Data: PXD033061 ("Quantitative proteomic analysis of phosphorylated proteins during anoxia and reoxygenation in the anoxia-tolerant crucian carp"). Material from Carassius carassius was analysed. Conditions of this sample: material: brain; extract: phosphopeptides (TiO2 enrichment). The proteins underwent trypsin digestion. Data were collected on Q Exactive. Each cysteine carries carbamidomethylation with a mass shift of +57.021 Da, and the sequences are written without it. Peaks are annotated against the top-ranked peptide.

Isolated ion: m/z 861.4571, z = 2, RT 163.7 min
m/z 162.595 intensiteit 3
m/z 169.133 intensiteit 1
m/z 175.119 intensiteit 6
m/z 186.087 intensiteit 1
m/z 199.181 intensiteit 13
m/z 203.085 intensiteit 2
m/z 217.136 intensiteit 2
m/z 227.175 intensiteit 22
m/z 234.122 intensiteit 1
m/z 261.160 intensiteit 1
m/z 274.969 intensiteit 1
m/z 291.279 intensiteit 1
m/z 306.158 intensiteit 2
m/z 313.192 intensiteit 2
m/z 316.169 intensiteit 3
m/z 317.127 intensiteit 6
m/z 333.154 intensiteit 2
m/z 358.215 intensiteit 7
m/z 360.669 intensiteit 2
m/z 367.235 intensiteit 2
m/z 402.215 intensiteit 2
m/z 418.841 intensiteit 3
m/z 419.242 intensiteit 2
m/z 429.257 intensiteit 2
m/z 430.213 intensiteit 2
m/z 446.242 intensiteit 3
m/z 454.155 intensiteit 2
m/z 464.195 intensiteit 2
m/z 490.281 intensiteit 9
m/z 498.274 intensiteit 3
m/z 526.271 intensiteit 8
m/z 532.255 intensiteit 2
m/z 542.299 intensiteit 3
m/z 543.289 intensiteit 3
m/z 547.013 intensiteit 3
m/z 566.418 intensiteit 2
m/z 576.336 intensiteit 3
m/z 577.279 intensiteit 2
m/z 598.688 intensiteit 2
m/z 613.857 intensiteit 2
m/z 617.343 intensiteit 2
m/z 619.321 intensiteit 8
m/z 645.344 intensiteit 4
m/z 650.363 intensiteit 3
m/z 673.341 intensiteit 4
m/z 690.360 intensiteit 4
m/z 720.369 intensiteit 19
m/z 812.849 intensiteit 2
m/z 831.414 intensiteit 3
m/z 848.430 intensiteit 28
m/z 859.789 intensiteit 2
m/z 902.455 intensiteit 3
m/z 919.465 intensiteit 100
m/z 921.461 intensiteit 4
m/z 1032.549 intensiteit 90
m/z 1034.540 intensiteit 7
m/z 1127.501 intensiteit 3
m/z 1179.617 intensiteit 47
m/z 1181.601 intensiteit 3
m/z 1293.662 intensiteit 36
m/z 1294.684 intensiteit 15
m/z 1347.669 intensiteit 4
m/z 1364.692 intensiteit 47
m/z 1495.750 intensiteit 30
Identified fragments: 175.119 is y1 +R, 306.158 is y2 +M, 419.242 is y3 +L, 490.281 is y4 +A, 619.321 is y5 +E, 720.369 is y6 +T, 848.430 is y7 +Q, 919.465 is y8 +A, 1032.549 is y9 +L, 1179.617 is y10 +F, 1293.662 is y11 +N, 1364.692 is y12 +A, 1495.750 is y13 +M, 227.175 is b2 +IL, 358.215 is b3 +M, 429.257 is b4 +A, 543.289 is b5 +N, 690.360 is b6 +F, 402.215 is y3-NH3, 1347.669 is y12-NH3, 526.271 is b5-NH3, 673.341 is b6-NH3, 199.181 is a2, 186.087 is AN internal, 203.085 is MA internal, 261.160 is FL internal, 316.169 is LMA internal, 317.127 is MAN internal, 333.154 is ANF internal, 430.213 is LMAN internal, 446.242 is ANFL internal, 464.195 is MANF internal
ID: ILMANFLAQTEALMR (firm)
PTMs: none; Formula: C76H128N20O21S2; Mass error: -0.5 ppm; Matched intensity: 85%; Bonds covered: 13 of 14; Observed mass: 1720.900 Da; Order not shown by the fragments: none